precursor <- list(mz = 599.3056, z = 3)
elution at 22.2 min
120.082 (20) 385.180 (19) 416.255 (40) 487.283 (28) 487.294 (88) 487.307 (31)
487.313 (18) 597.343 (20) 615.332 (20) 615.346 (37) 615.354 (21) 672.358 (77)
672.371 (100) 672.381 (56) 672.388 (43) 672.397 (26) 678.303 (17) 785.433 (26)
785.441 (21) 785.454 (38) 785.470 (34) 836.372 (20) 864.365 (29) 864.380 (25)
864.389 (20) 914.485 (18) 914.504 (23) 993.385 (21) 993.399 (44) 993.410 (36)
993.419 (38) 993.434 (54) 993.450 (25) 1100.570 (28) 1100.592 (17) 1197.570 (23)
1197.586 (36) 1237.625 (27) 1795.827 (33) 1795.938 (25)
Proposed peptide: EGMLQHWELGQALRQ (secure)
Modified residues: none
Precursor mass error: +6.4 ppm
Explained intensity: 29%
Backbone bonds with an ion: 8 of 14
From protein: Lysosomal acid phosphatase (ACP2, P11117)
Order taken from the database: E1-Q5, L13-Q15
Fragment matches: 416.255 is y_3+, 487.294 is y_4+, 615.354 is y_5+, 672.381 is y_6+, 678.303 is b_6-H2O+, 785.470 is y_7+, 864.380 is b_7-H2O+, 914.504 is y_8+, 993.419 is b_8-H2O+, 1100.592 is y_9+, 1237.625 is y_10+

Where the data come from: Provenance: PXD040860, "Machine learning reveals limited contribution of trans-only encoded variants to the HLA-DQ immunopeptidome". The biological source of the sample is Homo sapiens. The peptides went into the measurement without being digested by a protease. The peptides were measured on TripleTOF 5600.